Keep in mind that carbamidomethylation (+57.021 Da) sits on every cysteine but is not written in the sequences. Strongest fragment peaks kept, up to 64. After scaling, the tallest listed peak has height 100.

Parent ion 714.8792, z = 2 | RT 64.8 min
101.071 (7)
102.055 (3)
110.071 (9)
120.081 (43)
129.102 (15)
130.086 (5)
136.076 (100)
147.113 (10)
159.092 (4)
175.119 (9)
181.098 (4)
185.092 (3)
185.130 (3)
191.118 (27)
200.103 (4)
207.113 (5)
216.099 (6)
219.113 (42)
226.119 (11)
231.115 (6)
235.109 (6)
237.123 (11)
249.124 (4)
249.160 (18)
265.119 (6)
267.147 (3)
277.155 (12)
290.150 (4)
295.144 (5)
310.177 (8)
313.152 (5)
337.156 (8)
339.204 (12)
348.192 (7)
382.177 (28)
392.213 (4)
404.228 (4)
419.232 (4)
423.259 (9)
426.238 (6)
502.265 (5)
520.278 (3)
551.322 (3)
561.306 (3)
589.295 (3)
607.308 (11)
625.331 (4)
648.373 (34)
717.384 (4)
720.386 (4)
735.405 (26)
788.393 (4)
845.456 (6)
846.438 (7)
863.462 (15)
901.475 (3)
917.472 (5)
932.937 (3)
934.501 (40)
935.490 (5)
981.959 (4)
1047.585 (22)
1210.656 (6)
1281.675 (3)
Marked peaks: 147.11 (y1+ +K); 310.18 (y2+ +Y); 423.26 (y3+ +L); 551.32 (y4+ +Q); 648.37 (y5+ +P); 735.41 (y6+ +S); 863.46 (y7+ +Q); 934.50 (y8+ +A); 1047.59 (y9+ +L); 1210.66 (y10+ +Y); 1281.68 (y11+ +A); 219.11 (b2+ +FA); 382.18 (b3+ +Y); 129.10 (y1-H2O+); 130.09 (y1-NH3+); 845.46 (y7-H2O+); 846.44 (y7-NH3+); 917.47 (y8-NH3+); 191.12 (a2+); 185.09 (int SP); 185.13 (int LA); 200.10 (int AQ); 207.11 (int AY-CO); 216.10 (int QS); 226.12 (int PQ); 235.11 (int AY); 249.16 (int YL-CO); 277.16 (int YL); 313.15 (int QSP); 339.20 (int PQL); 348.19 (int AYL); 419.23 (int AYLA); 426.24 (int SPQL); 502.27 (int PQLY); 101.07 (imm. Q); 120.08 (imm. F); 136.08 (imm. Y)
Top hit: FAYLAQSPQLYK [99%]
Precursor mass error: -0.7 ppm
Intensity explained: 81%
Bond coverage: 11 of 11
Order not shown by the fragments: none

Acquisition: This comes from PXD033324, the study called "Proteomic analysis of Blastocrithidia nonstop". Proteomic analysis of the trypanosomatid Blastocrithidia nonstop (strain p57), which uses an unusual genetic code, was carried out to confirm that in-frame stop codons are translated. there are no comparison groups. Sample conditions: organism: Blastocrithidia nonstop; strain: p57; material: cells; extract: tryptic peptides (FASP). The proteins were cleaved with trypsin. Fragment spectra were generated by HCD and measured on LTQ Orbitrap Elite.